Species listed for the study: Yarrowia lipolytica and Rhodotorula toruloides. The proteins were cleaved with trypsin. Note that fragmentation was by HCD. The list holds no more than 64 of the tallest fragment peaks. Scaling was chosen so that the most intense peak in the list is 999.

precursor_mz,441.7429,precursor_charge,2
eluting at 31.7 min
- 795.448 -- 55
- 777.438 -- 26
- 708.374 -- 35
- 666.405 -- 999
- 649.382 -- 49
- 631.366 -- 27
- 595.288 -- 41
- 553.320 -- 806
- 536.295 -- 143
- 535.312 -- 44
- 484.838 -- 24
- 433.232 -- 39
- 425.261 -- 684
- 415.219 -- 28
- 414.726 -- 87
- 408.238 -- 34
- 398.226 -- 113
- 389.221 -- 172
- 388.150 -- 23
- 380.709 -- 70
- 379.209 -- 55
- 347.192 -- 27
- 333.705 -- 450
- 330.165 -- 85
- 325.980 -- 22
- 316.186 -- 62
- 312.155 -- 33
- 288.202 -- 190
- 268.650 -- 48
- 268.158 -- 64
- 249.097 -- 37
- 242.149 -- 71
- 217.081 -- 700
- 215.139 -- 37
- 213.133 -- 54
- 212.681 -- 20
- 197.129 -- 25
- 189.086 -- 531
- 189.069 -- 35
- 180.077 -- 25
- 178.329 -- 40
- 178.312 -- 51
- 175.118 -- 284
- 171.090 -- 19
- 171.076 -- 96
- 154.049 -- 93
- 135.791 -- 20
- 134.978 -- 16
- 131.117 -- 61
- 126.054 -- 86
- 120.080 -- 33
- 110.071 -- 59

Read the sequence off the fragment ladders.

Precursor neutral mass is 881.471 Da (m/z 441.7429, charge state 2+).

Take water plus a proton (19.018) as the start and read the y series from the C-terminus:
y1 175.118: +156.100 = R
y2 288.202: +113.084 = L/I
y3 425.261: +137.059 = H
y4 553.320: +128.059 = Q
y5 666.405: +113.085 = L/I
y6 795.448: +129.043 = E
Interval from the last y ion to the full peptide (MH+): 87.03 = S

b ions: N-terminus first, starting mass one proton (1.007):
b2 217.081: +216.074 = possibly D + T, or E + S (order not shown)
b3 330.165: +113.084 = L/I
b5 595.288: +265.123 = possibly H + Q (order not shown)
b6 708.374: +113.086 = L/I
Beyond the last b ion, up to the whole peptide (MH+, less water): 156.09 = R

The matched sequence, SELQHLR, has a theoretical mass of 881.472 Da. These steps cannot tell L from I.

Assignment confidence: firm
Ion assignments:
* 666.405 = y5
* 553.320 = y4
* 217.081 = b2
* 425.261 = y3
* 189.086 = a2
* 333.705 = y5 2+
* 175.118 = y1
* 288.202 = y2
* 389.221 = y6-H2O 2+
* 536.295 = y4-NH3
* 398.226 = y6 2+
* 330.165 = b3
* 242.149 = int LQ
* 110.071 = immonium H
* 379.209 = int LQH
* 795.448 = y6
* 649.382 = y5-NH3
* 268.650 = y4-NH3 2+
* 535.312 = y4-H2O
* 595.288 = b5
* 433.232 = precursor-NH3 2+
* 708.374 = b6
* 408.238 = y3-NH3
* 312.155 = b3-H2O
* 777.438 = y6-H2O